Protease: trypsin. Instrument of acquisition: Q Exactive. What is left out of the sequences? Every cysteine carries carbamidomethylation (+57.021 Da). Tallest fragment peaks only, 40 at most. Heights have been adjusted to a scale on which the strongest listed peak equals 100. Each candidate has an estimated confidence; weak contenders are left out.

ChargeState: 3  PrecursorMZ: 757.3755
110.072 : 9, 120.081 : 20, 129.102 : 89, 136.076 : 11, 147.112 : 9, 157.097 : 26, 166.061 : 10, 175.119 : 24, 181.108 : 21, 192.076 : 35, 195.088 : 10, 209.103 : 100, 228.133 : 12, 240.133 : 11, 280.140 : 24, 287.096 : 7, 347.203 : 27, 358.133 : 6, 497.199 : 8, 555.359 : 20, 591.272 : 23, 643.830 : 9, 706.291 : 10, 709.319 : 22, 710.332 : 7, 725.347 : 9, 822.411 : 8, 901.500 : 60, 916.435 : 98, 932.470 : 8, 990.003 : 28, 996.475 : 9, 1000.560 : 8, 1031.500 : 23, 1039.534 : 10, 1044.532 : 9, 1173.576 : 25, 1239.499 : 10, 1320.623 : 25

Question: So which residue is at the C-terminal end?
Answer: Arginine, written R.

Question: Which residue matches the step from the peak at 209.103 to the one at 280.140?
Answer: The gap equals 71.037 and corresponds to alanine (A), which has a residue mass of 71.037.

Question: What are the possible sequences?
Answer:
- AHAESVNLQFEKPLDEDTAR (confident)

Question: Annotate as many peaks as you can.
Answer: 209.10 -> b2 | 916.44 -> y8 | 347.20 -> y3 | 1320.62 -> y11 | 1173.58 -> y10 | 175.12 -> y1 | 280.14 -> b3 | 1031.50 -> y18^2+ | 591.27 -> y5 | 709.32 -> b7 | 181.11 -> a2 | 120.08 -> immonium F | 228.13 -> internal NL | 706.29 -> y6 | 1044.53 -> y9 | 110.07 -> immonium H | 822.41 -> b8 | 932.47 -> b9-H2O

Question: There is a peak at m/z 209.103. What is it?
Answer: That's b2 at m/z 209.103, in other words the first 2 residues (AH), charge 1+.

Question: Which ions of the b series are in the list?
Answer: b2, b3, b7 and b8.

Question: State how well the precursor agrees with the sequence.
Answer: The mass error is +3.2 ppm, as the calculated m/z is 757.3731.